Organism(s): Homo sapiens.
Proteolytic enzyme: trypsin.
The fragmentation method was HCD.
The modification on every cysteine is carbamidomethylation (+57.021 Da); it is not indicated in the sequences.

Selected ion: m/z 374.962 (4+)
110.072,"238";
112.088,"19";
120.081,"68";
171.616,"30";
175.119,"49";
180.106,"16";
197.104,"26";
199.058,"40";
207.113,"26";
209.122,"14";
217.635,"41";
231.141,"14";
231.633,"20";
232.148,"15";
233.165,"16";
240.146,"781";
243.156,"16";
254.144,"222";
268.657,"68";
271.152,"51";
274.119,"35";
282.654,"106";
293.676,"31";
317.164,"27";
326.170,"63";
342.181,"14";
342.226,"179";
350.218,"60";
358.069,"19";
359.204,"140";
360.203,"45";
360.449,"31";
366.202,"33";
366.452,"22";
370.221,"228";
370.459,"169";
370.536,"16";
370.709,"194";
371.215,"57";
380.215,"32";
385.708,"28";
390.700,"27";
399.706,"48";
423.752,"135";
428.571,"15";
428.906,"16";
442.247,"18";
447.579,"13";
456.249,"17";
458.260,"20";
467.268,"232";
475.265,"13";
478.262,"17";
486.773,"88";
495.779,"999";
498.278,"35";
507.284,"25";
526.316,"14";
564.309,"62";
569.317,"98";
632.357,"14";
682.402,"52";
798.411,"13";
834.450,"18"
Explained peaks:
| m/z | ion |
|---|---|
| 175.119 | y(1) |
| 359.204 | y(3) |
| 180.106 | y(3)^2 |
| 293.676 | y(5)^2 |
| 350.218 | y(6)^2 |
| 423.752 | y(7)^2 |
| 467.268 | y(8)^2 |
| 495.779 | y(9)^2 |
| 428.571 | y(12)^3 |
| 271.152 | b(3) |
| 370.221 | b(4) |
| 507.284 | b(5) |
| 254.144 | b(5)^2 |
| 282.654 | b(6)^2 |
| 326.170 | b(7)^2 |
| 399.706 | b(8)^2 |
| 456.249 | b(9)^2 |
| 380.215 | b(11)^3 |
| 342.181 | y(3)-17 |
| 498.278 | y(4)-17 |
| 569.317 | y(5)-17 |
| 682.402 | y(6)-17 |
| 458.260 | y(8)-18^2 |
| 486.773 | y(9)-18^2 |
| 197.104 | b(2)-17 |
| 317.164 | b(7)-18^2 |
| 390.700 | b(8)-18^2 |
| 243.156 | a(3) |
| 342.226 | a(4) |
| 370.459 | parent-18^4 |
| 370.709 | parent-17^4 |
| 110.072 | H immonium |
| 112.088 | R-17 immonium |
| 120.081 | F immonium |
| 428.906 | y(12)^3 13C |
Suggested sequence: GRGVHGSFLARPSR
Probability: 0.99
Formula: C64H105N25O17; Theoretical neutral mass: 1495.8120 Da; Neutral mass: 1495.819 Da; Residues the ladder does not order: G1-R2, A10-R11, P12-S13